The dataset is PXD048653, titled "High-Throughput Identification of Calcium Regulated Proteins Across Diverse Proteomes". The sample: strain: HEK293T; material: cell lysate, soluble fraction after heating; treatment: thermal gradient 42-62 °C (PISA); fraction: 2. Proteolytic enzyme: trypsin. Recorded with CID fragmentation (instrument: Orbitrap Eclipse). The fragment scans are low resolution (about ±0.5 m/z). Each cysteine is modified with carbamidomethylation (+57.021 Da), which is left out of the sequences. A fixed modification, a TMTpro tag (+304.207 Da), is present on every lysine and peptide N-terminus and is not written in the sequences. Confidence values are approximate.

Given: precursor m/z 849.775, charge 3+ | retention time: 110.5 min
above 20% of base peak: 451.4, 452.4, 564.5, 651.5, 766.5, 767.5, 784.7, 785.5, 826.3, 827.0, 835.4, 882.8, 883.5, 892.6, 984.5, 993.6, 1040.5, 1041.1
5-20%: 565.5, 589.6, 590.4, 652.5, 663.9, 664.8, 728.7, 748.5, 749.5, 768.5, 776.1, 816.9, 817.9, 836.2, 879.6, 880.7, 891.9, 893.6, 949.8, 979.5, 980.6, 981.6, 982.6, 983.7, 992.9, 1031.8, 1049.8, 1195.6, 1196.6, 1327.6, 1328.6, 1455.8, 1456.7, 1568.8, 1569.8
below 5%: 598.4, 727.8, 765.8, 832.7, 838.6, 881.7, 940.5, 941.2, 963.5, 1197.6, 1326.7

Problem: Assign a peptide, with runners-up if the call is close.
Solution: {"TEDNQSSEMQLTIDSLK": "99%"}

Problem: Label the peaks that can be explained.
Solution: 451.4 = y1, 883.5 = y13-H2O++, 882.8 = b13-H2O++, 766.5 = y4, 784.7 = b11++, 835.4 = b12++, 452.4 = y1 iso1, 564.5 = y2, 651.5 = y3, 892.6 = b5 or y13++, 980.6 = y6, 992.9 = b15++, 981.6 = y6 iso1, 589.6 = b8-H2O++, 949.8 = y14++, 983.7 = b15-H2O++, 565.5 = y2 iso1, 652.5 = y3 iso1, 1195.6 = b8, 879.6 = y5, 749.5 = y4-NH3, 1568.8 = y11, 1569.8 = y11 iso1, 979.5 = b6, 663.9 = b9++, 748.5 = y4-H2O, 1326.7 = b9, 727.8 = b10++, 598.4 = b8++

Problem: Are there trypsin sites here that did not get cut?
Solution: No missed cleavages.

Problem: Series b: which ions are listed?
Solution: b6, b8, b9, b10, b11, b12 and b15.